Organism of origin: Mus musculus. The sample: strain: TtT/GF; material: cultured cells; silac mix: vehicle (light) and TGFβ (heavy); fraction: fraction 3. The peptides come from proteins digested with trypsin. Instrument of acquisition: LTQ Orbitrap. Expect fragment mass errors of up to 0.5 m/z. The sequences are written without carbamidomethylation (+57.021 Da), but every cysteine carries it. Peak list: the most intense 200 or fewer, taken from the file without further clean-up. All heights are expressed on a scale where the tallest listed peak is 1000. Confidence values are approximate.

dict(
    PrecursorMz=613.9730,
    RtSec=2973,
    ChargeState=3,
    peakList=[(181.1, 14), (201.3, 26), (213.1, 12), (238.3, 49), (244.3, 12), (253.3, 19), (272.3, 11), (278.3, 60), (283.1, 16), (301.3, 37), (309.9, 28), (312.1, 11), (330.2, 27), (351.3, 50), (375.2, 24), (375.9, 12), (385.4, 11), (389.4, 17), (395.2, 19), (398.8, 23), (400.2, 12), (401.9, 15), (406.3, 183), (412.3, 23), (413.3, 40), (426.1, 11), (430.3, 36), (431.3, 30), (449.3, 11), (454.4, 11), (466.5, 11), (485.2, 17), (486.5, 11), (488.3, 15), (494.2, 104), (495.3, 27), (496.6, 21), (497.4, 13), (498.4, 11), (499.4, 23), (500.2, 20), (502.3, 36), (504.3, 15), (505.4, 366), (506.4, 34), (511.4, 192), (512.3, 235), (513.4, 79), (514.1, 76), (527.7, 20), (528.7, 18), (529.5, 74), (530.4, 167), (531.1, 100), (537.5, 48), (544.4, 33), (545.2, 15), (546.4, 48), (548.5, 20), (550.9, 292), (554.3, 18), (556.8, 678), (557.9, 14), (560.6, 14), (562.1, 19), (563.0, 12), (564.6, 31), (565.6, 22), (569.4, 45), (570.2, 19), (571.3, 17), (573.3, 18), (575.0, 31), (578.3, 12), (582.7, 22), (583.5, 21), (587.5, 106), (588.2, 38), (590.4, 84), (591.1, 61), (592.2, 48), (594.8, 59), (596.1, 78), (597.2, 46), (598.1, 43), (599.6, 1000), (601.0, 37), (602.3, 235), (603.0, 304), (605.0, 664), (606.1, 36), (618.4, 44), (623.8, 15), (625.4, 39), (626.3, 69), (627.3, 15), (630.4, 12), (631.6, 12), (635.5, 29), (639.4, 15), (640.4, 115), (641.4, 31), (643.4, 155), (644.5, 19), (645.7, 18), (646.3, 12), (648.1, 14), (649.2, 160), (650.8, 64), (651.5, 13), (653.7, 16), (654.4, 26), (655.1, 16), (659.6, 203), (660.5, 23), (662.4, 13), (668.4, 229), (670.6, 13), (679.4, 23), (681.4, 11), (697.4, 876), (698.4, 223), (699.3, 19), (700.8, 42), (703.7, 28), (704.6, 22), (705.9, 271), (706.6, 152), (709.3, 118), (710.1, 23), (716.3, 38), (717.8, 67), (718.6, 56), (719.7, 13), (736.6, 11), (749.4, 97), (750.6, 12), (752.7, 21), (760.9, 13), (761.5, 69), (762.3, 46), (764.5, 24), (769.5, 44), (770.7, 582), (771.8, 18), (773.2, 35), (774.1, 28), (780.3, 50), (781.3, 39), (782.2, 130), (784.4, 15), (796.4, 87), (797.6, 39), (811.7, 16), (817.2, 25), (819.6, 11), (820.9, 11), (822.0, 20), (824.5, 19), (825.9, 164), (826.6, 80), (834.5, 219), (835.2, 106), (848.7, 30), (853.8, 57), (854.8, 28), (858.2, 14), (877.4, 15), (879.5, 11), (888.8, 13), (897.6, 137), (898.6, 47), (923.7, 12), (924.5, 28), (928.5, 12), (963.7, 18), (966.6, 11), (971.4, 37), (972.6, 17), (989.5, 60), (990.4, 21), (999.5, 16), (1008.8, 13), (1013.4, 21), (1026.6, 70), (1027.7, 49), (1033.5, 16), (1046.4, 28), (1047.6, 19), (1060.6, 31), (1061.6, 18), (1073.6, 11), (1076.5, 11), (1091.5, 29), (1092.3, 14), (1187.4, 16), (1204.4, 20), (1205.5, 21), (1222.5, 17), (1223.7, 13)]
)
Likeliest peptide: GDQENVHPDVMLVQPR(+6.02) (confidence 0.99)
Modifications: a heavy SILAC label on R16
Elemental formula: C71[13C]6H124N24O26S
Calculated mass: 1838.9041 Da
Matched intensity: 38%
Bond coverage: 12 of 15
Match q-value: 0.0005
Taxon: Mus musculus
Stretches of unproven order: G1-D2, P8-D9, P15-R16
Peak identities:
m/z 599.6: y10++
m/z 556.8: y14+++
m/z 770.7: y13++
m/z 505.4: y4
m/z 603.0: b11-H2O++
m/z 705.9: y12++
m/z 668.4: b12++
m/z 834.5: y14++
m/z 659.6: b12-H2O++
m/z 406.3: y3
m/z 649.2: y11++
m/z 643.4: b6
m/z 782.2: b14++
m/z 749.4: y6
m/z 590.4: y10-H2O++
m/z 278.3: y2
m/z 780.3: b7
m/z 618.4: y5
m/z 301.3: b3
m/z 506.4: y4 13C
m/z 544.4: b5
m/z 1060.6: y9
m/z 848.7: y7
m/z 1091.5: b10
m/z 644.5: b6 13C
m/z 1061.6: y9 13C
m/z 1092.3: b10 13C
m/z 750.6: y6 13C